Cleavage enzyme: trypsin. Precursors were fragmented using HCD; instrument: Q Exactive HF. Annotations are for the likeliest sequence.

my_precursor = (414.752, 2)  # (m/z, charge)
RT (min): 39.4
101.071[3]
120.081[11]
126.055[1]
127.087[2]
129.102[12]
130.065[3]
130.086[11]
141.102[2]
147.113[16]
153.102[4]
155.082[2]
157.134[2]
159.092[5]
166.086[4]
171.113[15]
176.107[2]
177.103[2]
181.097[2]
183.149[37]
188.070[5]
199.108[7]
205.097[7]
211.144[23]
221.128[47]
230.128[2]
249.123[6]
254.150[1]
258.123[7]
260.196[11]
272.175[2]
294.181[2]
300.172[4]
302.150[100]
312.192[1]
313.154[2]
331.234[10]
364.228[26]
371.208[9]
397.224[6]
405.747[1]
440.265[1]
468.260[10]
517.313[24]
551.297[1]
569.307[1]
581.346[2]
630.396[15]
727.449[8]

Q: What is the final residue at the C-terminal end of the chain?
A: Lysine [K].

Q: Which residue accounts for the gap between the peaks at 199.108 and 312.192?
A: A difference of 113.084 is observed; it matches leucine or isoleucine (L/I), residue mass 113.084.

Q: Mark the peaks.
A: 147.11 [y1 +K]; 260.20 [y2 +L]; 331.23 [y3 +A]; 517.31 [y4 +W]; 630.40 [y5 +I]; 727.45 [y6 +P]; 364.23 [y6^2+]; 199.11 [b2 +TP]; 312.19 [b3 +I]; 569.31 [b5 +WA]; 129.10 [y1-H2O]; 130.09 [y1-NH3]; 181.10 [b2-H2O]; 294.18 [b3-H2O]; 551.30 [b5-H2O]; 171.11 [a2]; 405.75 [parent-H2O^2+]; 371.21 [int(IWA)]; 397.22 [int(PIW)]; 468.26 [int(PIWA)]; 581.35 [int(PIWAL)]; 159.09 [W immonium]

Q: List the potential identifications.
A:
1. TPIWALK, 99%

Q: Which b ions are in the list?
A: b2, b3 and b5.

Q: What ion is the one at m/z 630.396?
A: What appears at m/z 630.396 is y5, namely the last 5 residues (IWALK), charge 1+.

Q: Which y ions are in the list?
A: y1, y2, y3, y4, y5 and y6.